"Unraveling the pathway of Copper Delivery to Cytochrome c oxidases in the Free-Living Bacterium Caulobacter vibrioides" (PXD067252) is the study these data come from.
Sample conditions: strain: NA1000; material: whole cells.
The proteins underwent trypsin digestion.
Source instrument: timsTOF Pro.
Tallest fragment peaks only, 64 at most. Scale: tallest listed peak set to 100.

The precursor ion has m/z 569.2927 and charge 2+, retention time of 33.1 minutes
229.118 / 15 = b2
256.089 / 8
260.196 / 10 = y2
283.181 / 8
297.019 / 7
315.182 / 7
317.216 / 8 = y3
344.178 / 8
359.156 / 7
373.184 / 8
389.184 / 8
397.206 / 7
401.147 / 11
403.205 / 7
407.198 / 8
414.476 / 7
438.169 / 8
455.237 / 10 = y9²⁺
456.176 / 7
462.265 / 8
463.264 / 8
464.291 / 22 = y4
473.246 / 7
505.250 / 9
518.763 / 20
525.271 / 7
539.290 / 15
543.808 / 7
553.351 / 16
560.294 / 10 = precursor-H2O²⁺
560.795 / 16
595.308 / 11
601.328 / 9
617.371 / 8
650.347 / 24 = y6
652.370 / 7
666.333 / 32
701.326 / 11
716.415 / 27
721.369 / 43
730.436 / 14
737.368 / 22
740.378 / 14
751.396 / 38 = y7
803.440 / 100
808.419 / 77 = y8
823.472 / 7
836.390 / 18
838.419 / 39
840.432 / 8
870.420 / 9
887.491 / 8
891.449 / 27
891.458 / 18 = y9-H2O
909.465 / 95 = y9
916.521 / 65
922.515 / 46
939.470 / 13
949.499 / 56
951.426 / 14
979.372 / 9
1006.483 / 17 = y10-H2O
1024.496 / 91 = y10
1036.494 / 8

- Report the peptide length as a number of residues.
  The peptide is 11 residues long.

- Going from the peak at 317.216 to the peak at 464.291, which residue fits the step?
  The spacing of 147.075 matches phenylalanine (F), whose residue mass is 147.068.

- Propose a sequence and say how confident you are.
  IDTGTDAFGLK, near certain